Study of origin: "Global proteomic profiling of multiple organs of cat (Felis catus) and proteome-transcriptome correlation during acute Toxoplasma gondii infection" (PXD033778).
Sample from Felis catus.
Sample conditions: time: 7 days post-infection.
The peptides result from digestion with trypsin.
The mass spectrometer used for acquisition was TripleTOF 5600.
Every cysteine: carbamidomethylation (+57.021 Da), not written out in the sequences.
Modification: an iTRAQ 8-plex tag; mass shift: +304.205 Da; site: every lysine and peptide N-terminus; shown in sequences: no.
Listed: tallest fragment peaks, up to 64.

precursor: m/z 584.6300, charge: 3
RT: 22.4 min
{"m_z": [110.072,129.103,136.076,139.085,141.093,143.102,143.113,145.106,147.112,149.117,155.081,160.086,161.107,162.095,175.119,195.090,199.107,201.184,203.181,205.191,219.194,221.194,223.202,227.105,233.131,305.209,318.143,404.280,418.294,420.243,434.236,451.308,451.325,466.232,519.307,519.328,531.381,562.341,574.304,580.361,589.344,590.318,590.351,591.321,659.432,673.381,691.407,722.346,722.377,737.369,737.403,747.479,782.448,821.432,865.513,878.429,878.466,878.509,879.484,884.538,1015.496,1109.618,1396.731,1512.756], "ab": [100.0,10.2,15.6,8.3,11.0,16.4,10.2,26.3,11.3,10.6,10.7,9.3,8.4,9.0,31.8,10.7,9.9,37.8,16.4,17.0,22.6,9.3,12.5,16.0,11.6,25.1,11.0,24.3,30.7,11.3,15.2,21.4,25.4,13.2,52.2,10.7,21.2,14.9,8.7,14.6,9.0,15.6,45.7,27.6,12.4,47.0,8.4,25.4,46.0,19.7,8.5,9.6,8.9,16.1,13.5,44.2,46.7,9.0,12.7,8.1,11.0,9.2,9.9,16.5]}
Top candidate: VDAM(+15.99)HGVMGPYVR, probability 0.99
Modifications: oxidation on M4
Molecular formula: C69[13C]7H122N21[15N]O21S2
Calculated mass: 1750.8802 Da
Precursor mass error: -6.8 ppm
Cleavages seen: 9 of 12
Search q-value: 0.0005
Order not fixed by the main ion series: G9-V12
Ion assignments:
110.072 → immonium H
519.307 → b2
673.381 → b4-CH4SO
878.466 → y8
722.377 → y6
590.351 → b3
175.119 → y1
591.321 → y5
404.280 → b1
737.369 → b4
821.432 → y7
136.076 → immonium Y
562.341 → a3
466.232 → b6++
318.143 → int. GPY
1015.496 → y9
574.304 → y5-NH3